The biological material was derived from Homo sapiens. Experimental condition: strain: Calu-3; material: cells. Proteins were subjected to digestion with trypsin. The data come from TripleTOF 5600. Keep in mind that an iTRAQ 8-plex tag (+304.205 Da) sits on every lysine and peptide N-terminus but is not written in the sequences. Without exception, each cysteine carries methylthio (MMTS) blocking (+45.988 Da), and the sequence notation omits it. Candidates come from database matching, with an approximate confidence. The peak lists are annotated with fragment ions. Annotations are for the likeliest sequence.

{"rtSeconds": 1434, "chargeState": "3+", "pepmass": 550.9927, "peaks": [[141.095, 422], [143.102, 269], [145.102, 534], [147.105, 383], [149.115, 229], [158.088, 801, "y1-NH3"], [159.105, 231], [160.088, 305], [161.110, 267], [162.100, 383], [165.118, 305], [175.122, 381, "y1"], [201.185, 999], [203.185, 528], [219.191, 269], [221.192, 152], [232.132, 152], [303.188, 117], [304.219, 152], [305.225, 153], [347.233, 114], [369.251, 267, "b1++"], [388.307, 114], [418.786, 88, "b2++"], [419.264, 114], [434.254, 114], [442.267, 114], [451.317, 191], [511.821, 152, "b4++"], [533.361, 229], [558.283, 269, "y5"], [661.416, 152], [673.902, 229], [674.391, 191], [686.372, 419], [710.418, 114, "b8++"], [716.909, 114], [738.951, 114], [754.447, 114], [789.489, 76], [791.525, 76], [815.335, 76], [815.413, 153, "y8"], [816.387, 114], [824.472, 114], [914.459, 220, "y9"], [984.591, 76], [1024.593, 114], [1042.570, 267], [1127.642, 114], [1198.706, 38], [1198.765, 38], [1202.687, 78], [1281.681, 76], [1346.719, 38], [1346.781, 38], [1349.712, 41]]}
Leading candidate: KVEGAPTQGR
How sure: 0.90
Mods: only the fixed ones
Molecular formula: C57[13C]14H123N21[15N]2O21
Monoisotopic mass: 1649.9674 Da
Mass error: -6.7 ppm
Explained intensity: 20%
Bond coverage: 6 of 9
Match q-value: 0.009
Neutral mass: 1649.956 Da
Residues the ladder does not order: E3-G4, P6-Q8